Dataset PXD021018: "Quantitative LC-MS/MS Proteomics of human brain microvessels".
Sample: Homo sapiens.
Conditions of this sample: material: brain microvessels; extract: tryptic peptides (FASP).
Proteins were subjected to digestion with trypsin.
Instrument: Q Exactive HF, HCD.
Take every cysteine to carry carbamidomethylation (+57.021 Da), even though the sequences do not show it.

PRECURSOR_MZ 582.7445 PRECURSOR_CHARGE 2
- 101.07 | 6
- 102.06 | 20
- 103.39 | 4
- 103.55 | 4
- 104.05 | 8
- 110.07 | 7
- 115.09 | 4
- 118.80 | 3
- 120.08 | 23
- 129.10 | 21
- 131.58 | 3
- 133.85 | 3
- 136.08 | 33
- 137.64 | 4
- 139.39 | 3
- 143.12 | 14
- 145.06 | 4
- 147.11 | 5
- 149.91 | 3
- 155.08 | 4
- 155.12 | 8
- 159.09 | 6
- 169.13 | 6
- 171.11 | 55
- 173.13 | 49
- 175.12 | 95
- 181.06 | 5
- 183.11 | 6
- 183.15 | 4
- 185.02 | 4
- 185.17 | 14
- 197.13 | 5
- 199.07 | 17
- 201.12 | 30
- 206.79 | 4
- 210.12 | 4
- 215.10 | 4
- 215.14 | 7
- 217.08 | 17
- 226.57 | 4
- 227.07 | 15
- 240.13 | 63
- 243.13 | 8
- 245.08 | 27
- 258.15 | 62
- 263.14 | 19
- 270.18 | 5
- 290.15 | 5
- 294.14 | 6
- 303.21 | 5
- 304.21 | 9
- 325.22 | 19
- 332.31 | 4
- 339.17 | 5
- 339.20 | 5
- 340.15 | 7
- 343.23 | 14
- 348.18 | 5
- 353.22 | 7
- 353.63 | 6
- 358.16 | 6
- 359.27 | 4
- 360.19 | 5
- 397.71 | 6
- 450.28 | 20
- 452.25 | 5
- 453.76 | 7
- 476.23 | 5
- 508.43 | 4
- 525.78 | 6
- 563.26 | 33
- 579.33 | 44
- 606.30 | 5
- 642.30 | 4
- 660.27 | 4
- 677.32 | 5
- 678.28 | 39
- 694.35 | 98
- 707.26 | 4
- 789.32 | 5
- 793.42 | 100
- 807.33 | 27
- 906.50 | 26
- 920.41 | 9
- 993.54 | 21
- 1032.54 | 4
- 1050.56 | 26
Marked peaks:
- y1, 175.12
- y5, 678.28
- y4, 563.26
- b2, 245.08
- y6, 807.33
- a1, 102.06
- a2, 217.08
- b2-H2O, 227.07
- y7, 920.41
- b3-H2O, 340.15
- immonium W, 159.09
- b3, 358.16
- y2, 290.15
- y6-H2O, 789.32
- y3, 476.23
- y5-H2O, 660.27
Top hit: EDLEDSWDR (confidence 99%)
PTMs: none
Bonds covered: 7 of 8
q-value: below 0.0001
Taxon: Homo sapiens
Measured neutral mass: 1163.474 Da